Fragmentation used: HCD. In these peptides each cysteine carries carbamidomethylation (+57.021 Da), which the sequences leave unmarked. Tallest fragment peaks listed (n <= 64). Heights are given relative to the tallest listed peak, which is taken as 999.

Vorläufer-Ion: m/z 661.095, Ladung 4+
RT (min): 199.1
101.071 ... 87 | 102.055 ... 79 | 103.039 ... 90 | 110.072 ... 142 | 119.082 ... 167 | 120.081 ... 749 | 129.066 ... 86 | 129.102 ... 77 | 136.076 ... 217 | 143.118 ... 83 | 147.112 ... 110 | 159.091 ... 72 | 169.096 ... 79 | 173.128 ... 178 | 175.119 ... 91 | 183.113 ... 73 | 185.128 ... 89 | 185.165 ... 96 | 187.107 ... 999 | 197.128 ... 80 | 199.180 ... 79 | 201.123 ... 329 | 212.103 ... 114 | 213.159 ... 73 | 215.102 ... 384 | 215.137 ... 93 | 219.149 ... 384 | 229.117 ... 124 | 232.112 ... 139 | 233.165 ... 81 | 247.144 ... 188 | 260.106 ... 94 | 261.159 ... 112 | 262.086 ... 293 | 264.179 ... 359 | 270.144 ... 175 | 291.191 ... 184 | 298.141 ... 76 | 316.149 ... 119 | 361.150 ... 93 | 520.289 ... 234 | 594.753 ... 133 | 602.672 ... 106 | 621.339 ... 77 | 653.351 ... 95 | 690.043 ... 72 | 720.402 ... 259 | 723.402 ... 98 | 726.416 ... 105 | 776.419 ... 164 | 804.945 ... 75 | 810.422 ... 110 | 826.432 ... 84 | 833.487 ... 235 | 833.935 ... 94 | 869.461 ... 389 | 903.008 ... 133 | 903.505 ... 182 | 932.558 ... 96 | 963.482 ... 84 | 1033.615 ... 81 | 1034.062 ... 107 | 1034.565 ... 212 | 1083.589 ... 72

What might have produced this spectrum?
1. DVTCVFDPVHTISHTVISLPTFR | firm

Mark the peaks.
110.072 = H immonium, 120.081 = F immonium, 175.119 = y1, 187.107 = a2, 215.102 = b2, 298.141 = b3-H2O, 316.149 = b3, 520.289 = y4, 720.402 = y6, 804.945 = y14++, 833.487 = y7, 903.008 = y16++, 903.505 = y16++ 13C, 932.558 = y8, 1033.615 = y9, 1034.062 = y18++, 1034.565 = y18++ 13C, 1083.589 = y19++

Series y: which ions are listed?
y1, y4, y6, y7, y8, y9, y14, y16, y18 and y19.

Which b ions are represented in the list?
b2 and b3.

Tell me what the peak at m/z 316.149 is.
The peak at m/z 316.149 is b3: the first 3 residues (DVT), charge 1+.

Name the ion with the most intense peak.
Identity of m/z 187.107: a2 - the first 2 residues (DV), charge 1+, minus CO.